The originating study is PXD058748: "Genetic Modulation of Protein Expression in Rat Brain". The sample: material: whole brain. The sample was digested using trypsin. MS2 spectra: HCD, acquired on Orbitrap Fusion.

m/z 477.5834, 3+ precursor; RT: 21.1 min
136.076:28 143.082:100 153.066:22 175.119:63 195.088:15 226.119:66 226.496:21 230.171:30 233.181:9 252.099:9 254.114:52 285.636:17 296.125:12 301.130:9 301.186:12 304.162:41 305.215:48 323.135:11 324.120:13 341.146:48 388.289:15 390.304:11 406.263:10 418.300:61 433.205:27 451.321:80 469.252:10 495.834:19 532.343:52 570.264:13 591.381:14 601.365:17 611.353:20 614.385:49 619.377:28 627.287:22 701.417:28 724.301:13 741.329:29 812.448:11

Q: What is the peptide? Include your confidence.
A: (tmtpro)-LNSANGHEER
Match probability: 0.99

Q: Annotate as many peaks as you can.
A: y1+ (175.119) | y2+ (304.162) | y3+ (433.205) | y4+ (570.264) | y4++ (285.636) | y5+ (627.287) | y6+ (741.329) | b1+ (418.300) | b2+ (532.343) | b3+ (619.377) | y6-NH3+ (724.301) | b3-H2O+ (601.365) | a1+ (390.304) | a3+ (591.381) | tag ion (305.215)

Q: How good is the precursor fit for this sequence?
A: The error is +3.4 ppm relative to the theoretical m/z of 477.5818.

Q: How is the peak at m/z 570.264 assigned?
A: The ion observed at m/z 570.264 is y4+. It represents the last 4 residues (HEER), charge 1+.